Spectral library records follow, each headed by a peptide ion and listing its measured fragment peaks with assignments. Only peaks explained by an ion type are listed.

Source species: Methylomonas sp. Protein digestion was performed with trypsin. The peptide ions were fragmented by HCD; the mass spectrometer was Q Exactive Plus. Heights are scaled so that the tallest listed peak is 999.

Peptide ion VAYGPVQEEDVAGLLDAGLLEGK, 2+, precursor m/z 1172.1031
- [101.072]=127 = immonium Q
- [127.087]=142 = int. GP-CO
- [129.103]=179 = y_1-H2O
- [136.076]=541 = immonium Y
- [143.118]=218 = a_2
- [147.113]=138 = y_1
- [155.082]=268 = int. GP
- [169.134]=633 = int. PV-CO
- [171.113]=202 = b_2
- [186.124]=94 = y_2-H2O
- [197.129]=222 = int. PV
- [204.135]=621 = y_2
- [228.134]=110 = int. VQ
- [242.149]=111 = int. AGL
- [254.150]=232 = int. GPV
- [258.109]=147 = int. QE
- [315.166]=354 = y_3-H2O
- [318.145]=129 = int. YGP
- [325.187]=475 = int. PVQ
- [333.177]=451 = y_3
- [357.178]=151 = int. VQE
- [382.209]=249 = int. GPVQ
- [391.198]=160 = b_4
- [446.261]=616 = y_4
- [454.234]=113 = int. PVQE
- [460.255]=122 = a_5
- [488.250]=202 = b_5
- [559.341]=271 = y_5
- [587.316]=158 = b_6
- [616.372]=645 = y_6
- [687.404]=999 = y_7
- [698.296]=205 = int. PVQEED
- [715.383]=142 = b_7
- [802.432]=686 = y_8
- [844.418]=99 = b_8
- [915.514]=611 = y_9
- [1028.600]=181 = y_10
- [1085.623]=872 = y_11
- [1088.485]=118 = b_10
- [1156.660]=989 = y_12
- [1255.730]=286 = y_13
- [1370.757]=322 = y_14
- [1499.794]=363 = y_15
- [1628.834]=451 = y_16
- [1739.880]=251 = y_17-NH3
- [1756.906]=173 = y_17
How sure: secure

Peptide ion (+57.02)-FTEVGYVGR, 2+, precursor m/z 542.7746
- [102.055]=28 = immonium E
- [112.087]=23 = immonium R-NH3
- [120.081]=113 = immonium F
- [136.076]=77 = immonium Y
- [158.092]=44 = y_1-NH3
- [175.119]=129 = y_1
- [177.102]=999 = a_1
- [193.098]=19 = int. GY-CO
- [203.103]=17 = int. TE-CO
- [213.087]=14 = int. TE-H2O
- [215.116]=80 = y_2-NH3
- [221.092]=31 = int. GY
- [231.097]=28 = int. TE
- [232.141]=61 = y_2
- [278.150]=60 = a_2
- [286.140]=21 = int. EVG
- [288.134]=157 = b_2-H2O
- [306.145]=33 = b_2
- [314.183]=51 = y_3-NH3
- [320.160]=50 = int. VGY
- [331.209]=41 = y_3
- [417.177]=51 = b_3-H2O
- [435.187]=17 = b_3
- [449.202]=14 = int. EVGY
- [494.272]=45 = y_4
- [551.294]=336 = y_5
- [650.362]=298 = y_6
- [761.392]=64 = y_7-H2O
- [762.385]=29 = y_7-NH3
- [779.405]=364 = y_7
- [880.452]=256 = y_8
How sure: probable